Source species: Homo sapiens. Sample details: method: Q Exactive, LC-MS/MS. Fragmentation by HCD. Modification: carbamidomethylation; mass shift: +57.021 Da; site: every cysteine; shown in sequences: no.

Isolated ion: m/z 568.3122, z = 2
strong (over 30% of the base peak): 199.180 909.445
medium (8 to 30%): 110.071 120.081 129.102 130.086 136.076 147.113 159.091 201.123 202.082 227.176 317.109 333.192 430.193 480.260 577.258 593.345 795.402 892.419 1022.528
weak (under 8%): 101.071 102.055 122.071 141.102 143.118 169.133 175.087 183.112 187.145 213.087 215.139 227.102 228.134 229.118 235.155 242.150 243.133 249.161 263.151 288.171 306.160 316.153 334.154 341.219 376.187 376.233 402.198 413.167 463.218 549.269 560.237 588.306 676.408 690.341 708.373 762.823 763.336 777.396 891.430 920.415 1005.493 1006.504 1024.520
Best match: LLNSDIFWK
Estimated probability: 99%
Close rivals: none
Mods: none
Formula: C55H82N12O14
Mass error: +2.2 ppm
Matched intensity: 78%
Source protein: 2-hydroxyacyl-CoA lyase 2 (ILVBL, A1L0T0)
Protein positions: 381-389
Protein's organism: Homo sapiens
Observed mass: 1134.610 Da
Order taken from the database: none
Peaks accounted for: 147.113 = y1 | 333.192 = y2 | 480.260 = y3 | 593.345 = y4 | 708.373 = y5 | 795.402 = y6 | 909.445 = y7 | 1022.528 = y8 | 227.176 = b2 | 341.219 = b3 | 129.102 = y1-H2O | 130.086 = y1-NH3 | 777.396 = y6-H2O | 891.430 = y7-H2O | 892.419 = y7-NH3 | 199.180 = a2 | 201.123 = int(DI-CO) | 202.082 = int(NS) | 228.134 = int(LN) | 229.118 = int(DI) | 306.160 = int(FW-CO) | 317.109 = int(NSD) | 334.154 = int(FW) | 376.187 = int(DIF) | 430.193 = int(LNSD) | 463.218 = int(SDIF) | 120.081 = imm(F) | 159.091 = imm(W)